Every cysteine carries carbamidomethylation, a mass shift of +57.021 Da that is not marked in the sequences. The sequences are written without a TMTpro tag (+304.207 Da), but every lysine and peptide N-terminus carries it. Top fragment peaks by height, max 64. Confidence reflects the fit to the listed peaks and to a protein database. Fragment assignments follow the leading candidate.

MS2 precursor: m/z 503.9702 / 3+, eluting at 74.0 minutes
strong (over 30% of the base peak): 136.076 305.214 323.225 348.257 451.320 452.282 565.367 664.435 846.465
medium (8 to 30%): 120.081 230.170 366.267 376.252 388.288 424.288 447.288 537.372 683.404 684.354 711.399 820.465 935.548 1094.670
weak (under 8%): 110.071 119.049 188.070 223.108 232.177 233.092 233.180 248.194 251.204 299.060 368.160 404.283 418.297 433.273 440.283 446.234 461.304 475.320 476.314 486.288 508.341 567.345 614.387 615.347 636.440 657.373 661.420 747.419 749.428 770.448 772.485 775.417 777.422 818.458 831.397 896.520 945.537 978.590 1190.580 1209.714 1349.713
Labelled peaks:
451.320 → y(1) +K
614.387 → y(2) +Y
683.404 → y(3) +S[Dehydrated]
846.465 → y(4) +Y
945.537 → y(5) +V
452.282 → b(1) +F
565.367 → b(2) +I
664.435 → b(3) +V
896.520 → b(5) +YS[Dehydrated]
424.288 → a(1)
537.372 → a(2)
636.440 → a(3)
233.092 → internal-YS[Dehydrated]
120.081 → imm. F
136.076 → imm. Y
305.214 → tag ion
Top candidate: FIVYS[Dehydrated]YK
Estimated probability: 90%
Chemical formula: C63[13C]14H114N10[15N]4O16
Precursor error: -0.0 ppm
Intensity explained: 54%
Source protein: Glia maturation factor beta (Gmfb, Q63228)
Residues: 68-74
Taxon: Rattus norvegicus
Order taken from the database: none

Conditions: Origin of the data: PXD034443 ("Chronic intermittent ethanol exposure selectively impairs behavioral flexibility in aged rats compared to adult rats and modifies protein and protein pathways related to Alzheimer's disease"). The sample analysed here came from Rattus norvegicus. The sample: material: hippocampus; time: aged (70 weeks old at start); tmt mix: ethanol gavage and water gavage rats; fraction: 24. The peptides result from digestion with trypsin. Instrument = Q Exactive HF.